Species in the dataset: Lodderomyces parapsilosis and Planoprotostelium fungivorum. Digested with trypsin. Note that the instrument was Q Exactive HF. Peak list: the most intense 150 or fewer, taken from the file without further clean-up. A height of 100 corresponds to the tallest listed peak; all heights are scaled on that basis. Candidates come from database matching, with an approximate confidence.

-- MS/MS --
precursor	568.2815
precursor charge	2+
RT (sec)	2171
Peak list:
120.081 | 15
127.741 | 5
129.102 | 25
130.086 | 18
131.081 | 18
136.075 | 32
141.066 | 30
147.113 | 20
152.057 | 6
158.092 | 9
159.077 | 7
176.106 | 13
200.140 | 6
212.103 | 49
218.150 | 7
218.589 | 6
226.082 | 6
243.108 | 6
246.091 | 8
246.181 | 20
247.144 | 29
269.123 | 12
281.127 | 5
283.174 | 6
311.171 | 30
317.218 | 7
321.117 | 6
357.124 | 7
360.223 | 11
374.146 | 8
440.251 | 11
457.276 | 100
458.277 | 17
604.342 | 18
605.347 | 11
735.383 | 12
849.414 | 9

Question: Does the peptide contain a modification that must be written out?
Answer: Modifications to report: none.

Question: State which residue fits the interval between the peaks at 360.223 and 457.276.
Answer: Gap 97.053: proline (P), residue mass 97.053.

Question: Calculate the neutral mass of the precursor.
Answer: Applying (m/z − 1.00728) × 2 yields 1134.548 Da.

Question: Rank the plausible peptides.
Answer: GTQNMFPNVK (confident)

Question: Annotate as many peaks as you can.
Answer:
y4 457.276
internal PN 212.103
b2-H2O 141.066
internal PNV 311.171
y1-H2O 129.102
y2 246.181
y1 147.113
y1-NH3 130.086
a2 131.081
y5 604.342
y4 13C 458.277
immonium F 120.081
b3-H2O 269.123
y6 735.383
y4-NH3 440.251
y3 360.223
y5 13C 605.347
y7 849.414
internal QNM 374.146
internal NM 246.091
b2 159.077
internal QN 243.108

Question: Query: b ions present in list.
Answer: b2.

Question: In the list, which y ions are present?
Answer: y1, y2, y3, y4, y5, y6 and y7.

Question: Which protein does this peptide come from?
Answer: glucan endo-1,3-beta-D-glucosidase (PROFUN_11813, A0A2P6MRH8, Planoprotostelium fungivorum), residues 214 to 223; the same sequence is also encoded elsewhere (other genes: 1).

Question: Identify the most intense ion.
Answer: That peak, m/z 457.276, is y4: the last 4 residues (PNVK), charge 1+.